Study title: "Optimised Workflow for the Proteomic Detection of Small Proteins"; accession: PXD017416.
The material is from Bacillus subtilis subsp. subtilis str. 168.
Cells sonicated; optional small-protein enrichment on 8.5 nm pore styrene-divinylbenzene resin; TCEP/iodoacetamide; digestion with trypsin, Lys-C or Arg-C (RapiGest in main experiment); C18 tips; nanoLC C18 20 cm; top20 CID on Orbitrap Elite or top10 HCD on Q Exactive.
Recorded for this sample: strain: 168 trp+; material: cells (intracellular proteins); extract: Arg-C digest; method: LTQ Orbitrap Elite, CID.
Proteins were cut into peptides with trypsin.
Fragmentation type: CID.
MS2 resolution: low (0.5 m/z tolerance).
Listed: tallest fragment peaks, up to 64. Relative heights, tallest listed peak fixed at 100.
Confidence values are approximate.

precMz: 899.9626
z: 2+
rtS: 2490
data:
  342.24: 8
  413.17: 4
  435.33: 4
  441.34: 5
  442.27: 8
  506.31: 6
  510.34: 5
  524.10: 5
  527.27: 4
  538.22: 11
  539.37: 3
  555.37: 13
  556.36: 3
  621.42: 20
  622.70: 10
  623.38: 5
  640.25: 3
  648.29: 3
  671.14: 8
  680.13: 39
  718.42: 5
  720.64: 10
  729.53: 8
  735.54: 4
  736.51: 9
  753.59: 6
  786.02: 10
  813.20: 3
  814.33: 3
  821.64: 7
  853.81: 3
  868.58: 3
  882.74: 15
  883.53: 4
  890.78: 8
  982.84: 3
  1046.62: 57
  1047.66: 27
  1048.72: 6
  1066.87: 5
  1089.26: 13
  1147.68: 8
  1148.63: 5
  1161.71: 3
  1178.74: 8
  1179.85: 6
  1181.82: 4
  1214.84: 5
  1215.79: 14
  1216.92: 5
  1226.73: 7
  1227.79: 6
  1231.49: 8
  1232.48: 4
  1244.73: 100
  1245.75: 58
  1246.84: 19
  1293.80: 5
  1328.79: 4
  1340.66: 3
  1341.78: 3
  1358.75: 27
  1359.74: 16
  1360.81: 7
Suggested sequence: IDIVNPTPQTVDALM(ox)R, 0.99
Monoisotopic mass: 1797.9295 Da
Error: -10.5 ppm
Intensity explained: 70%
Fragment annotation: y3 (435.33), y4 (506.31), y5 (621.42), y7 (821.64), y9 (1046.62), y10 (1147.68), y11 (1244.73), y12 (1358.75), y12^2 (680.13), y13^2 (729.53), y14^2 (786.02), b3 (342.24), b4 (441.34), b5 (555.37), b7 (753.59), b11 (1178.74), b12 (1293.80), y11-H2O (1226.73), y12-H2O (1340.66), y12-H2O^2 (671.14), b7-H2O (735.54), b7-NH3 (736.51), b11-NH3 (1161.71), y13-H2O^2 or y6 (720.64), b5 13C (556.36), y9 13C (1047.66), y10 13C (1148.63), b11 13C (1179.85), y11 13C (1245.75), y12 13C (1359.74)